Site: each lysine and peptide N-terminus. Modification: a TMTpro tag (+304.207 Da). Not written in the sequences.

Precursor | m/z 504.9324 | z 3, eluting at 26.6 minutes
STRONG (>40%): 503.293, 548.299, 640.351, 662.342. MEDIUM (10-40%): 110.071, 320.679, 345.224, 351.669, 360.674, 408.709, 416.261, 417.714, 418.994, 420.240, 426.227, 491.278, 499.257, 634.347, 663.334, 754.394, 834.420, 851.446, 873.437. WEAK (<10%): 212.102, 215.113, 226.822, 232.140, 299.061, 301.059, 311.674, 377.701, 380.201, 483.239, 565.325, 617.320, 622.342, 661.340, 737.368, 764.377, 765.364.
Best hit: DAGNPNHSAIGR
Posterior probability: 0.99
Modifications: only the fixed ones | Molecular formula: C56[13C]7H102N20[15N]2O21 | Calculated mass: 1511.7765 Da | Bond coverage: 10 of 11 | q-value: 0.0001 | Source protein: PhoH-like ATPase (phoH, Q6MPT0) | Observed mass: 1511.775 Da | Stretches of unproven order: G11-R12
Matched peaks:
662.342	b4
503.293	y5
640.351	y6
548.299	b3
416.261	y4
499.257	precursor-NH3^3
851.446	y8
110.071	imm H
420.240	b1
417.714	y8-NH3^2
754.394	y7
320.679	y6^2
634.347	a4
873.437	b6
491.278	b2
426.227	y8^2
834.420	y8-NH3
345.224	y3
311.674	y6-H2O^2
232.140	y2
737.368	y7-NH3
212.102	NP internal
377.701	y7^2
215.113	y2-NH3
622.342	y6-H2O

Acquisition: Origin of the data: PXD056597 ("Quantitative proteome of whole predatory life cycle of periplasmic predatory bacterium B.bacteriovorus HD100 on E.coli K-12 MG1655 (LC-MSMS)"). The sample analysed here came from Bdellovibrio bacteriovorus HD100. The study measures the proteome of the predatory bacterium Bdellovibrio bacteriovorus HD100 across its whole predatory life cycle on Escherichia coli K-12 MG1655 prey, sampling from 15 min to 7 h after mixing, plus attack-phase predator and prey-only controls. Each biological replicate (five in total) was TMTpro 18-plex labelled with a pooled reference, then fractionated at high pH before LC-MS/MS. The sample: strain: HD100 and K-12 MG1655; material: cell pellet; genotype: wild type; medium: Ca/HEPES buffer. Proteins were cut into peptides with trypsin. Instrument of acquisition: Orbitrap Fusion Lumos.